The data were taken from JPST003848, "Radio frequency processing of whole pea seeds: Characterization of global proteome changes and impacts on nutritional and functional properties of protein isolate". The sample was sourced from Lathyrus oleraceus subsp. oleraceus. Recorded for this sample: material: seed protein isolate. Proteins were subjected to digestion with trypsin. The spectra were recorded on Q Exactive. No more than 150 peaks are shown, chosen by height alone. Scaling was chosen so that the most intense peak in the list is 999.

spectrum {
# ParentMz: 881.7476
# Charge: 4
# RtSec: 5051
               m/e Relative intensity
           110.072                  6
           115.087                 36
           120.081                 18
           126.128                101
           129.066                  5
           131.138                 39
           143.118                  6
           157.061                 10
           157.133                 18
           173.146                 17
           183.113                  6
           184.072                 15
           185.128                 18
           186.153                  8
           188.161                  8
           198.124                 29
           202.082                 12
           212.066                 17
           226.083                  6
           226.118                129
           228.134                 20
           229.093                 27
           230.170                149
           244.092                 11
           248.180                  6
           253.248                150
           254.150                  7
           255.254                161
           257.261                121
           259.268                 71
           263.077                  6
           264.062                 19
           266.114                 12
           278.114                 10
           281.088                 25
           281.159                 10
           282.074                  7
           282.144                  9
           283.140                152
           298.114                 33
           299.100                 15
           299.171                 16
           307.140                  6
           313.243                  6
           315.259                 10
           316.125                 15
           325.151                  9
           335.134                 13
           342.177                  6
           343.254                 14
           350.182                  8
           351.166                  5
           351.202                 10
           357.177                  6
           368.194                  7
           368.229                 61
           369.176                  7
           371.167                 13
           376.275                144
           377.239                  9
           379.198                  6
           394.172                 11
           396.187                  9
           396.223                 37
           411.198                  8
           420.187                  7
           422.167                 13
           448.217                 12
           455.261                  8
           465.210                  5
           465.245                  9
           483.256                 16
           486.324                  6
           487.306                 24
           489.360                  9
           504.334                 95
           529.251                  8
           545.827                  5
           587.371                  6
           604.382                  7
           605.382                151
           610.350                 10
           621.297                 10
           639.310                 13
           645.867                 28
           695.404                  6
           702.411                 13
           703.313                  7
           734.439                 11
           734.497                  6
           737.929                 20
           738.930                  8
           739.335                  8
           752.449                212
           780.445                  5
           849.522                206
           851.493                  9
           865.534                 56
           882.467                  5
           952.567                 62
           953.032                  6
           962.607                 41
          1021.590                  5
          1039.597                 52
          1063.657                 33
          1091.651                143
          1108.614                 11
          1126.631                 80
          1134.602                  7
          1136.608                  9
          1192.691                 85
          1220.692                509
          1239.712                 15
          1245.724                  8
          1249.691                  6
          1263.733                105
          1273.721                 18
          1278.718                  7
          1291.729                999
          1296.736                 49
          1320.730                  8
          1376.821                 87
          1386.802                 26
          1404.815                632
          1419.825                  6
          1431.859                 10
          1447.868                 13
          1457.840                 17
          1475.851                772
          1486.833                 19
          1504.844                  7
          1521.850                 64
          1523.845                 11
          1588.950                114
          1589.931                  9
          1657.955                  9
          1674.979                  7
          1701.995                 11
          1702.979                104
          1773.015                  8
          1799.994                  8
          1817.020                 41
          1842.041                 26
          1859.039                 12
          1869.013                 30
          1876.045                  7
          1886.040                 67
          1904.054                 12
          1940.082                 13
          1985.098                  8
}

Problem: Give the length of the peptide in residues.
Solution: It contains 26 residues.

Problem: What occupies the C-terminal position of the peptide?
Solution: Lysine, i.e. K.

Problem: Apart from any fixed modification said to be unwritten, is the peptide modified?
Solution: Yes, as follows: a TMT 6/10/11-plex tag on the N-terminus, a TMT 6/10/11-plex tag on K2 and a TMT 6/10/11-plex tag on K26.

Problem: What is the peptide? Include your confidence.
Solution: [TMT6plex]-FK[TMT6plex]DLEEAIALNNSVPQGLSSSIFTQK[TMT6plex]
Assignment confidence: confident
Alternative assignments: none in contention

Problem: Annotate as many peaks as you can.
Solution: y1 = 376.275; y2 = 504.334; y3 = 605.382; y4 = 752.449; y5 = 865.534; y6 = 952.567; y7 = 1039.597; y8 = 1126.631; y9 = 1239.712; y10 = 1296.736; y12 = 1521.850; b1 = 377.239; b2 = 734.497; b3 = 849.522; b4 = 962.607; b5 = 1091.651; b6 = 1220.692; b7 = 1291.729; b8 = 1404.815; b9 = 1475.851; b11 = 1702.979; b12 = 1817.020; b13 = 1904.054; y2-H2O = 486.324; y2-NH3 = 487.306; y3-H2O = 587.371; y4-H2O = 734.439; y7-H2O = 1021.590; y8-H2O = 1108.614; y10-H2O = 1278.718; b7-H2O = 1273.721; b8-H2O = 1386.802; b9-H2O = 1457.840; b12-NH3 = 1799.994; b13-H2O = 1886.040; b14-H2O = 1985.098; a5 = 1063.657; a6 = 1192.691; a7 = 1263.733; a8 = 1376.821; a11 = 1674.979; a13 = 1876.045; int AI-CO = 157.133; int NS-H2O = 184.072; int AI = 185.128; int PQ-CO = 198.124; int NS = 202.082; int PQ = 226.118; int LN = 228.134; int NN = 229.093; int PQG = 283.140; int NNS-H2O = 298.114; int ALN = 299.171; int NNS = 316.125; int LNN = 342.177; int PQGL = 396.223; int PQGLS = 483.256; imm. F = 120.081; intact tag = 230.170; tag reporter = 126.128; tag reporter = 131.138